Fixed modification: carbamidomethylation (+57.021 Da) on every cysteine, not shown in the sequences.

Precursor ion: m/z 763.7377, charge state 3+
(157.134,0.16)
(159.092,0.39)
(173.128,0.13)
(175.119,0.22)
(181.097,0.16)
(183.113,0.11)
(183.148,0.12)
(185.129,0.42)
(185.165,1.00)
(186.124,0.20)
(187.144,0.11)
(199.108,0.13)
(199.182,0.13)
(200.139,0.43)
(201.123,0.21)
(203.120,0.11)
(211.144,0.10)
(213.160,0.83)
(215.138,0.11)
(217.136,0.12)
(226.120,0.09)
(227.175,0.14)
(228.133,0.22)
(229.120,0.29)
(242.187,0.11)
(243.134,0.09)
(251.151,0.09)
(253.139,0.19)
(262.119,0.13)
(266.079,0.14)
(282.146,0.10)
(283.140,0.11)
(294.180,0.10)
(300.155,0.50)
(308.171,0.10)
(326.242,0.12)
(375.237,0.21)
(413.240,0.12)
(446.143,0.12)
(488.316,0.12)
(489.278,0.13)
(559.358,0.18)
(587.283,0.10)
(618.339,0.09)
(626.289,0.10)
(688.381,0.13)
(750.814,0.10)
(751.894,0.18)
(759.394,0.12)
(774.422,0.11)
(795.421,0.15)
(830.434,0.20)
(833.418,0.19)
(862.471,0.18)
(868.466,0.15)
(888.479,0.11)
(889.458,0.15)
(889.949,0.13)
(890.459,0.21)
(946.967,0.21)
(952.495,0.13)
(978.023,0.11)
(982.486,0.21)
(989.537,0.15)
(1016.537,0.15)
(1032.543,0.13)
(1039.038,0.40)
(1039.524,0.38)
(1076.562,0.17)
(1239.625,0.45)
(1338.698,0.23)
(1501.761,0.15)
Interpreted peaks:
m/z 890.459: y7
m/z 989.537: y8 +V
m/z 1076.562: y9 +S
m/z 1239.625: y10 +Y
m/z 1338.698: y11 +V
m/z 1501.761: y12 +Y
m/z 889.458: y14 2+ +LY
m/z 946.967: y15 2+ +D
m/z 982.486: y16 2+ +A
m/z 1039.038: y17 2+ +L
m/z 213.160: b2 +VL
m/z 326.242: b3 +L
m/z 185.165: a2
m/z 300.155: LAD internal
m/z 413.240: LLAD internal
Candidate: VLLADLYYVYSVLEEESRK - confident, 99%
Calculated monoisotopic mass: 2288.1940 Da
Precursor error: -1.2 ppm
Share of listed intensity explained: 35%
Cleavages seen: 10 of 18
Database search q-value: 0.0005
Protein match: heme oxygenase (biliverdin-producing) (NEMVEDRAFT_v1g25425, A7SFB7)
Organism: Nematostella vectensis
Neutral mass: 2288.191 Da
Stretches of unproven order: V1-L2, L6-Y7, L13-K19

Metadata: The specimen is from Nematostella vectensis. Digested with trypsin. Acquisition details: instrument Q Exactive, fragmentation HCD.